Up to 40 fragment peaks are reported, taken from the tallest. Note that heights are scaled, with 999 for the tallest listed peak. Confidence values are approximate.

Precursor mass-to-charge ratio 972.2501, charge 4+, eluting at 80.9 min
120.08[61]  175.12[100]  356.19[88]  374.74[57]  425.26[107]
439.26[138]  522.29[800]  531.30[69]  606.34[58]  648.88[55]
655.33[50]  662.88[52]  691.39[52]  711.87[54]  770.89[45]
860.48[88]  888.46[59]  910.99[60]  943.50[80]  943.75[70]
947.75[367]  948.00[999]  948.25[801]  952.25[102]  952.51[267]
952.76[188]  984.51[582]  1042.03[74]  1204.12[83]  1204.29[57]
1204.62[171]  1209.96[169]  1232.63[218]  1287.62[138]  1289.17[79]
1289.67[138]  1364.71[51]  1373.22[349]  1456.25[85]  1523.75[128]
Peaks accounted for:
  948.00 precursor-H3PO4++++ isotope
  948.25 precursor-H3PO4++++ 2nd isotope
  522.29 b7-H3PO4++
  984.51 y17++
  947.75 precursor-H3PO4++++
  1373.22 y25++
  1232.63 y22++
  1204.62 b30+++ isotope
  439.26 b5++
  1289.67 y23++ isotope
  1287.62 y10
  1523.75 y12-NH3
  175.12 y1
  860.48 b5-NH3
  356.19 y3-NH3
  1456.25 y27-H3PO4++
  1204.12 y21++
  1289.17 y23++
  1042.03 y18++
  120.08 F immonium
  910.99 b15-H3PO4++
  606.34 b9-H3PO4++
  1204.29 b30+++
  374.74 b4++
  711.87 b10++
  691.39 b11-H3PO4++
  662.88 b10-H3PO4++
  1364.71 y25-NH3++
  655.33 b9++
  770.89 y12++
Top hit: (tmtpro)-SISREPS(ph)PALGPNLDGSGLLPRPIFYC(cam)SFPTR 0.90
Modifications: a TMTpro tag on the N-terminus, phosphorylation on S7 and carbamidomethylation on C27
Elemental formula: C165[13C]7H271N44[15N]2O52PS
From protein: E3 ubiquitin-protein ligase TRIM56 (TRIM56, Q9BRZ2)
Observed mass: 3884.971 Da

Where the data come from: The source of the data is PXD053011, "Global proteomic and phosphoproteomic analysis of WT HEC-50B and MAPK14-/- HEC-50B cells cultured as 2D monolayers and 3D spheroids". This sample is of Homo sapiens origin. Experimental condition: strain: HEC-50B; material: cells; time: 12 days culture; extract: phosphopeptides (Fe-NTA enrichment); mixed conditions: wild type and MAPK14 knockout, 2D monolayer and 3D spheroid; fraction: 3. The protein sample was treated with trypsin for digestion. Note that the data were acquired on Orbitrap Exploris 480 with HCD fragmentation.